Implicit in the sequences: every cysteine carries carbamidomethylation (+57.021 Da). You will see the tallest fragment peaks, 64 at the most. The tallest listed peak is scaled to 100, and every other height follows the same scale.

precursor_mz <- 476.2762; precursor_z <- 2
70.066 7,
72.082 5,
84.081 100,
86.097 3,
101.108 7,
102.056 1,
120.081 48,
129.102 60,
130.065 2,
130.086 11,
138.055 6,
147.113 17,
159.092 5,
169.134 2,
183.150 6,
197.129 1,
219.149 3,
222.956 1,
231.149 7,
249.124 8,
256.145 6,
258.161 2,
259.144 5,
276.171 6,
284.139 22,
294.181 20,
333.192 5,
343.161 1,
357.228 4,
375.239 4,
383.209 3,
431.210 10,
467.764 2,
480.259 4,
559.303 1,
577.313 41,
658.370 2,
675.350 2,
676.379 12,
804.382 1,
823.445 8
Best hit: KFVPWFK
Conf.: 0.99
Alternative assignments: n/a
Modifications: none
Molecular formula: C51H70N10O8
Theoretical neutral mass: 950.5378 Da
Precursor mass error: +0.0 ppm
Cleavages seen: 6 of 6
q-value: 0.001
Source protein: DUF1428 domain-containing protein (NVIE_014490, A0A060HK66)
Location: 43-49
Organism: Nitrososphaera viennensis
Neutral mass: 950.538 Da
Peak assignments: 70.066 = Imm-P | 72.082 = Imm-V | 84.081 = Imm-K-NH3 | 101.108 = a1+ | 120.081 = Imm-F | 129.102 = y1-H2O+ | 130.086 = y1-NH3+ | 147.113 = y1+ | 159.092 = Imm-W | 169.134 = int. VP-CO | 197.129 = int. VP | 256.145 = int. PW-CO | 258.161 = b2-H2O+ | 259.144 = b2-NH3+ | 276.171 = b2+ | 284.139 = int. PW | 294.181 = y2+ | 357.228 = b3-H2O+ | 375.239 = b3+ | 383.209 = int. VPW | 431.210 = int. PWF | 467.764 = prec-NH3++ | 480.259 = y3+ | 559.303 = y4-H2O+ | 577.313 = y4+ | 658.370 = b5+ | 676.379 = y5+ | 823.445 = y6+

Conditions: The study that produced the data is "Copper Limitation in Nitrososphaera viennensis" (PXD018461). Organism of origin: Nitrososphaera viennensis EN76. Recorded for this sample: strain: EN76; material: cells; treatment: copper limitation (TETA chelator); time: 13 days; extract: TRIzol protein extract. The peptides come from proteins digested with trypsin. These spectra were measured on Q Exactive Plus. Fragment peaks have been charge-reduced to 1+ wherever their charge could be determined.